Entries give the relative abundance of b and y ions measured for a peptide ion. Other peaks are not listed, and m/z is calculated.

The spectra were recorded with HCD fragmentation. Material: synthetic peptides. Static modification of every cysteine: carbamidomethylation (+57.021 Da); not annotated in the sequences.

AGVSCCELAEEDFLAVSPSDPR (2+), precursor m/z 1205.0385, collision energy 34
272.1717 : 999 "y2"
658.3155 : 145 "y6"
175.1190 : 140 "y1"
571.2834 : 63 "y5"
828.4210 : 62 "y8"
757.3839 : 57 "y7"
1461.6857 : 42 "y13"
1332.6431 : 34 "y12"
1088.5735 : 33 "y10"
1532.7228 : 32 "y14"
228.1343 : 32 "b3"
941.5051 : 31 "y9"
1203.6005 : 20 "y11"
764.2702 : 19 "b7"
948.3914 : 19 "b9"
877.3542 : 18 "b8"
315.1663 : 17 "b4"
1645.8068 : 17 "y15"

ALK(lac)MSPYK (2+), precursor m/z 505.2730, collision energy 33
825.4175 : 999 "y6"
625.3014 : 590 "y5"
407.2289 : 556 "y3"
494.2609 : 473 "y4"
147.1128 : 282 "y1"
385.2445 : 242 "b3"
185.1284 : 188 "b2"
413.2124 : 165 "y6(2+)"
469.7544 : 141 "y7(2+)"
310.1761 : 97 "y2"
938.5016 : 66 "y7"
603.3171 : 15 "b5"

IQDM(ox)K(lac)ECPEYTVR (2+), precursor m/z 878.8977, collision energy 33
764.3937 : 999 "y6"
175.1190 : 339 "y1"
538.2984 : 260 "y4"
375.2350 : 237 "y3"
242.1499 : 207 "b2"
357.1768 : 180 "b3"
274.1874 : 116 "y2"
504.2122 : 98 "b4"

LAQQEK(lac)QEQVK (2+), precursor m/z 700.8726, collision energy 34
960.4996 : 999 "y7"
831.4570 : 885 "y6"
1088.5582 : 827 "y8"
631.3409 : 608 "y5"
503.2824 : 524 "y4"
147.1128 : 456 "y1"
185.1284 : 441 "b2"
246.1812 : 346 "y2"
313.1870 : 306 "b3"
374.2398 : 273 "y3"
1216.6168 : 203 "y9"
1287.6539 : 143 "y10"
441.2456 : 95 "b4"
416.2322 : 62 "y6(2+)"
570.2882 : 52 "b5"
608.8120 : 49 "y9(2+)"
770.4043 : 48 "b6"
544.7828 : 42 "y8(2+)"
1027.5055 : 30 "b8"
898.4629 : 29 "b7"
480.7535 : 25 "y7(2+)"
644.3306 : 14 "y10(2+)"
1155.5641 : 12 "b9"
514.2563 : 9 "b8(2+)"